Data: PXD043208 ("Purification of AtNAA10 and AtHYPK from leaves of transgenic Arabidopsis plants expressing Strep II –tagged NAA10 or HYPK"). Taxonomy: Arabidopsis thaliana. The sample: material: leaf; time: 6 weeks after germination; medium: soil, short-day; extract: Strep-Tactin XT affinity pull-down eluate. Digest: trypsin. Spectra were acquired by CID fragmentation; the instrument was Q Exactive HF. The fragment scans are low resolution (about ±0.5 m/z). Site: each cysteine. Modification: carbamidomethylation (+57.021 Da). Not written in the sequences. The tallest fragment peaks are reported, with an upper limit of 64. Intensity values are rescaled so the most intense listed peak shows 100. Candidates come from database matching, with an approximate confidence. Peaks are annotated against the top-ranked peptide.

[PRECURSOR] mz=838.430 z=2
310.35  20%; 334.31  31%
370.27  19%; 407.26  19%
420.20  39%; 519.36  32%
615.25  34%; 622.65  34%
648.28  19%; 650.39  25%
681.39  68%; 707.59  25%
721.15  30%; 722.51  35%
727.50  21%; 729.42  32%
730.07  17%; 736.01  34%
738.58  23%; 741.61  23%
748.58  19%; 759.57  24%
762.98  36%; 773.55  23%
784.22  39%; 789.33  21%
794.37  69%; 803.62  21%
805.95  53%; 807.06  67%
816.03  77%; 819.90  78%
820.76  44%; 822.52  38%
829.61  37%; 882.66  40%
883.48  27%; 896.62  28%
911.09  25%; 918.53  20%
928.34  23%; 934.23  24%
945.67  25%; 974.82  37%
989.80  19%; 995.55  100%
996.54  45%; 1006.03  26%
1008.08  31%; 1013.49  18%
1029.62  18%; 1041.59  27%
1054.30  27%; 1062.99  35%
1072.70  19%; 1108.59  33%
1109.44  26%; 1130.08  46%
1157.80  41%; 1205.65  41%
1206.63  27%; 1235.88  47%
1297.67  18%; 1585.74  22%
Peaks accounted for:
y3: 420.20
y4: 519.36
y5: 648.28
b6: 681.39
y12²⁺: 738.58
b7: 794.37
precursor-H2O²⁺: 829.61
y7: 882.66
y7 isotope: 883.48
y8: 995.55
y8 isotope: 996.54
y9: 1108.59
y9 isotope: 1109.44
b10: 1157.80
Leading candidate: SLETHLLSFEVNMR
Probability: 0.99
Chemical formula: C73H118N20O23S | Share of listed intensity explained: 28% | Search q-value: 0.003 | Measured neutral mass: 1674.845 Da | Cleavage: one end was not made by the enzyme | Stretches of unproven order: S1-L2, E3-H5, S8-F9, N12-R14